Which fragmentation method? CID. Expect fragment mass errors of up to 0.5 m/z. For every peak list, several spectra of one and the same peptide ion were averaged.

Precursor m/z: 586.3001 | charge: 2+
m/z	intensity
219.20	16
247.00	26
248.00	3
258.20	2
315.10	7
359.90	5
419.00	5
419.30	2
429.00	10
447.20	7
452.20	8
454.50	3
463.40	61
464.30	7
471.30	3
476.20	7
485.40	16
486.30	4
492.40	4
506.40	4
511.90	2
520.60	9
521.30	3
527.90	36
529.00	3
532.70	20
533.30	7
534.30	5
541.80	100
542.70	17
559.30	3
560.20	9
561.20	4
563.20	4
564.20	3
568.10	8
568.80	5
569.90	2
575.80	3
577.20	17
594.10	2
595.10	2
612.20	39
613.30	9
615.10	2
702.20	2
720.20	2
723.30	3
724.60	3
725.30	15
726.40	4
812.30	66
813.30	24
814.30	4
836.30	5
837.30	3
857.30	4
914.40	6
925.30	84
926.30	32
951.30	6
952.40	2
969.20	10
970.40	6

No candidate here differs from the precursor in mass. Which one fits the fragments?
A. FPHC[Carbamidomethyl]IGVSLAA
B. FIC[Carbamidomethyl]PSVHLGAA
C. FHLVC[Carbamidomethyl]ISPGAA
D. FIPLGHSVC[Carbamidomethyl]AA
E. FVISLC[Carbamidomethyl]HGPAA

E. b and y ions matched in the spectrum: 3 for A, 2 for B, 5 for C, 5 for D and 18 for E.

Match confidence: almost certain
Peak annotations:
mz,ion
258.20,y3 +PAA
315.10,y4 +G
452.20,y5 +H
612.20,y6 +C[Carbamidomethyl]
725.30,y7 +L
812.30,y8 +S
925.30,y9 +I
463.40,y9(2+)
247.00,b2 +FV
447.20,b4 +IS
560.20,b5 +L
857.30,b7 +C[Carbamidomethyl]H
914.40,b8 +G
541.80,b10(2+) +PA
219.20,a2
419.30,a4
577.20,precursor-H2O(2+)
561.20,b5 M+1
613.30,y6 M+1
726.40,y7 M+1
813.30,y8 M+1
926.30,y9 M+1